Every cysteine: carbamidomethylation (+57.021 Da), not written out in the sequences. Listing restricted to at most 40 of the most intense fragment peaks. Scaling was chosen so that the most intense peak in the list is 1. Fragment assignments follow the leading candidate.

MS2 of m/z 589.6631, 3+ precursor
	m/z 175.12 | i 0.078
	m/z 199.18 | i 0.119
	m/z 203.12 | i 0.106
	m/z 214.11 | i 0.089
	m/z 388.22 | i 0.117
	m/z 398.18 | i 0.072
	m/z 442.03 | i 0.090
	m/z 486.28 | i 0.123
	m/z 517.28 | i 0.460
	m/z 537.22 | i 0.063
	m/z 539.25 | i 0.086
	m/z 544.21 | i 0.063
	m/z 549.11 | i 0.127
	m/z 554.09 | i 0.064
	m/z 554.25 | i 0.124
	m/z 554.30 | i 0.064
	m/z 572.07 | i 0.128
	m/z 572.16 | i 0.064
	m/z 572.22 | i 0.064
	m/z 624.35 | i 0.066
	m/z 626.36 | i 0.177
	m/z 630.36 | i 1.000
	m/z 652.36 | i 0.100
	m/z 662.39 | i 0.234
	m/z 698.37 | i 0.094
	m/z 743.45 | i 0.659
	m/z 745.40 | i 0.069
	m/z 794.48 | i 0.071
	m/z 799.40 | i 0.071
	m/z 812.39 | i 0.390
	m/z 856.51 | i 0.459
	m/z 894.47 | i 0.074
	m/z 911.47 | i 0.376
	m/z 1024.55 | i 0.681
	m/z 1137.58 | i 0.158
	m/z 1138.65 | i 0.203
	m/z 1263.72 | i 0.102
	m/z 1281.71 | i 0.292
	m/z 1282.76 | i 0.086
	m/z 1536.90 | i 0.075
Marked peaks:
mz,ion
175.12,y1
203.12,a2
388.22,y3
486.28,b5
517.28,y4
630.36,y5
743.45,y6
812.39,b9
856.51,y7
911.47,b10
1024.55,b11
1263.72,y12-H2O
1281.71,y12
1536.90,y15
Possible sequences: {"MVAALPDGGVLLLENVR": 0.99}
Chemical formula: C78H135N21O23S; Bond coverage: 9 of 16; Observed mass: 1765.967 Da; Residues whose order the peaks leave open: M1-V2, A3-L5, P6-G9, N15-V16

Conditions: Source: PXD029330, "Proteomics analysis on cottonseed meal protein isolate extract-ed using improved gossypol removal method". The sample material stems from Gossypium hirsutum. Enzymatic digestion was performed using trypsin. Spectra from TripleTOF 6600.